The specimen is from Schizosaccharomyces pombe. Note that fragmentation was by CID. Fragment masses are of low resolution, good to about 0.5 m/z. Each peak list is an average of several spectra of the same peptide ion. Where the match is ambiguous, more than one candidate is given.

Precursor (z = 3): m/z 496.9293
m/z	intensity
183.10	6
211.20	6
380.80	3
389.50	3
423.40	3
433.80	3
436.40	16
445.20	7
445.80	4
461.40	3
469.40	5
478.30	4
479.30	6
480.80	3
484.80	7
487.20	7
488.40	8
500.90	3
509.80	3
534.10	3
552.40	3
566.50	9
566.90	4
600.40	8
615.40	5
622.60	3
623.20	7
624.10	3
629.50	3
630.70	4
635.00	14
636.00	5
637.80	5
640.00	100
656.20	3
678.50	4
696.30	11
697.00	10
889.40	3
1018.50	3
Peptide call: PLFLEEHAEYLK (secure, 99%)
Mods: none
Theoretical neutral mass: 1487.7660 Da
Species: Schizosaccharomyces pombe
Order taken from the database: L11-K12
Explained peaks:
183.10	6	a2
211.20	6	b2
380.80	3	y6^2+
389.50	3	?
423.40	3	y3
433.80	3	b7^2+
436.40	16	y7-H2O^2+
445.20	7	y7^2+
445.80	4	?
461.40	3	?
469.40	5	b8^2+
478.30	4	?
479.30	6	?
480.80	3	?
484.80	7	?
487.20	7	?
488.40	8	?
500.90	3	?
509.80	3	y8^2+
534.10	3	?
552.40	3	y4
566.50	9	y9^2+
566.90	4	?
600.40	8	b5
615.40	5	b10^2+
622.60	3	?
623.20	7	?
624.10	3	?
629.50	3	?
630.70	4	?
635.00	14	?
636.00	5	?
637.80	5	?
640.00	100	y10^2+
656.20	3	?
678.50	4	?
696.30	11	y11^2+
697.00	10	?
889.40	3	y7
1018.50	3	y8